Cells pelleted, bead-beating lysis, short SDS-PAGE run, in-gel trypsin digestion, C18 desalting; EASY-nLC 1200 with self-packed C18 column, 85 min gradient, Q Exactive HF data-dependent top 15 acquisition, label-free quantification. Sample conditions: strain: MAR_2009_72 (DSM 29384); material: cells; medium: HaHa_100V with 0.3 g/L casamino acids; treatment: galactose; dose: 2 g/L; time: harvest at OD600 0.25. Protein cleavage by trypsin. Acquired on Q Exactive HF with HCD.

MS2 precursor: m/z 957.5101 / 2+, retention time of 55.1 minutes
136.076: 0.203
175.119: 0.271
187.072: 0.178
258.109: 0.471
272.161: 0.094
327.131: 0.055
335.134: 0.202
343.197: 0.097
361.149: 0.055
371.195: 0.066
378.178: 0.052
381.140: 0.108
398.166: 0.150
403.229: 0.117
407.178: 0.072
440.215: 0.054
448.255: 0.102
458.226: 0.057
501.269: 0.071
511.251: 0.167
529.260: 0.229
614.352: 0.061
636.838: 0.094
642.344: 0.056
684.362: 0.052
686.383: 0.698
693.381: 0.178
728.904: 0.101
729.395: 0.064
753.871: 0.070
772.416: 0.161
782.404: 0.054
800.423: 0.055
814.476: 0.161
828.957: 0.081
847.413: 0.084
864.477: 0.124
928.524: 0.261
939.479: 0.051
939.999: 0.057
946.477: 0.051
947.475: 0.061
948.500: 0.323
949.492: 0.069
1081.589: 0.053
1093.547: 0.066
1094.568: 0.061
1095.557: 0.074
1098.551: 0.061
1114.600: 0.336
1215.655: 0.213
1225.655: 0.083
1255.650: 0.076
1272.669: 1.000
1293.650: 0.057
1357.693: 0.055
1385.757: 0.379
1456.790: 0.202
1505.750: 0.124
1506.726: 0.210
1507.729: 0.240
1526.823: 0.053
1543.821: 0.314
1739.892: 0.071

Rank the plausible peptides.
GEALSALGTWNKPSVLDR 99%

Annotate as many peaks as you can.
175.119 y1
187.072 b2
258.109 b3
272.161 internal ALS
343.197 a4
371.195 b4
403.229 y3
440.215 b5-H2O
458.226 b5
501.269 a6
511.251 b6-H2O
529.260 b6
614.352 a7
636.838 y11^2
642.344 b7
686.383 y6
693.381 y12^2
728.904 y13^2
772.416 y14^2
782.404 b9-H2O
800.423 b9
814.476 y7
828.957 y15^2
864.477 y16^2
928.524 y8
948.500 p-H2O^2
1114.600 y9
1215.655 y10
1255.650 y11-NH3
1272.669 y11
1385.757 y12
1456.790 y13
1543.821 y14
1739.892 b17

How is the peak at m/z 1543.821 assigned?
The ion observed at m/z 1543.821 is y14. It represents the last 14 residues (SALGTWNKPSVLDR), charge 1+.